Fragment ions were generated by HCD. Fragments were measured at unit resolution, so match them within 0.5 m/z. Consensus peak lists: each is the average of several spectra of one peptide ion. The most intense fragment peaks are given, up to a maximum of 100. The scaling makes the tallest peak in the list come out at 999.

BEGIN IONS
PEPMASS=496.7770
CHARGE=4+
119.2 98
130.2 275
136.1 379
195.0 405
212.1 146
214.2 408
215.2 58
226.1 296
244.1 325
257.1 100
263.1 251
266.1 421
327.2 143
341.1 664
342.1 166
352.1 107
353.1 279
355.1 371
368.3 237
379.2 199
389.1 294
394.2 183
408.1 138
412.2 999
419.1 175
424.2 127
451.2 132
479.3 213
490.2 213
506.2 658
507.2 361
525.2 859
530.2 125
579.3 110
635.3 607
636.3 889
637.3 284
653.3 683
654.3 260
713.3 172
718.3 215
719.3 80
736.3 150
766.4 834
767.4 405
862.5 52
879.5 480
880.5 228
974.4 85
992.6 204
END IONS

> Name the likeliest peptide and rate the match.
DKYVETQQLLLQIAGHK
Confidence: 0.99

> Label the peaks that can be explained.
136.1  imm(Y)
226.1  b2-H2O
244.1  b2
263.1  y5++
266.1  y2-H2O
327.2  y6++
341.1  y3
379.2  a3
389.1  b3-H2O
394.2  y4-H2O
412.2  y4
506.2  b4
525.2  y5
635.3  b5
636.3  y6-NH3
637.3  y6-NH3 13C
653.3  y6
654.3  y6 13C
718.3  b6-H2O
736.3  b6
766.4  y7
767.4  y7 13C
879.5  y8
880.5  y8 13C
974.4  b8-H2O
992.6  y9

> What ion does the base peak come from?
Peak m/z 412.2 -> y4: the last 4 residues (AGHK), charge 1+.